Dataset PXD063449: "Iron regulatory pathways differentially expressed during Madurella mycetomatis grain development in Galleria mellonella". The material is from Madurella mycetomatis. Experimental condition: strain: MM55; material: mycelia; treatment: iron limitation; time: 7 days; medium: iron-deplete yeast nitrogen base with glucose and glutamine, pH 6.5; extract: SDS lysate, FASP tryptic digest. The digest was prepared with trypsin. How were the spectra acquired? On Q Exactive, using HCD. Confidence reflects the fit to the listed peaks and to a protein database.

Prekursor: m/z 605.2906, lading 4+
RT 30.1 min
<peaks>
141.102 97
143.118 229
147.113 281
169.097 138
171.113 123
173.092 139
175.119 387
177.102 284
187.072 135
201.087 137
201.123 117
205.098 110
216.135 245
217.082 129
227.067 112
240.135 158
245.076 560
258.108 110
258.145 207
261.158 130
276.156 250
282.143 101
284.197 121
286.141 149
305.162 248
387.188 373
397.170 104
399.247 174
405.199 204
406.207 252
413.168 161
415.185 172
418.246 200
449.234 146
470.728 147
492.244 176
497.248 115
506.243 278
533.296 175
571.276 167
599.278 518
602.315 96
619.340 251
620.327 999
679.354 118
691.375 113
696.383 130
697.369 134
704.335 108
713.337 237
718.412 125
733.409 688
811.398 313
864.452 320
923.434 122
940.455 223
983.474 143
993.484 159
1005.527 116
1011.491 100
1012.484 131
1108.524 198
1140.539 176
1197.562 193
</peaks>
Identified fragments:
141.102 int(PA-28)
143.118 int(GL-28)
147.113 y1
169.097 int(PA)
171.113 int(GL)
173.092 int(AE-28)
187.072 int(EG)
201.087 int(AE)
201.123 int(IS)
216.135 int(SK)
217.082 int(ED-28)
227.067 int(ED-18)
245.076 int(ED)
258.108 int(AEG)
258.145 y2-18
276.156 y2
286.141 int(GLD)
387.188 y3-18
399.247 b3
405.199 y3
406.207 b7^2
413.168 int(PAED)
415.185 int(EGLD)
470.728 b8^2
497.248 y8^2
506.243 b9^2
533.296 y4
599.278 b11^2
602.315 y5-18
620.327 y5
679.354 b6-17
696.383 b6
704.335 y12^2
713.337 b13^2
733.409 y6
811.398 b7
864.452 y7
923.434 b8-17
940.455 b8
993.484 y8
1011.491 b9
1108.524 y9
1140.539 b10
1197.562 b11
Call: NKRPAEDEAEGLDEMISKEEK, secure, 99%
Modifications: none; Calculated monoisotopic mass: 2417.1380 Da; Precursor error: -2.0 ppm; Cleavages seen: 16 of 20; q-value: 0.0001; Protein's organism: Madurella mycetomatis; Precursor neutral mass: 2417.133 Da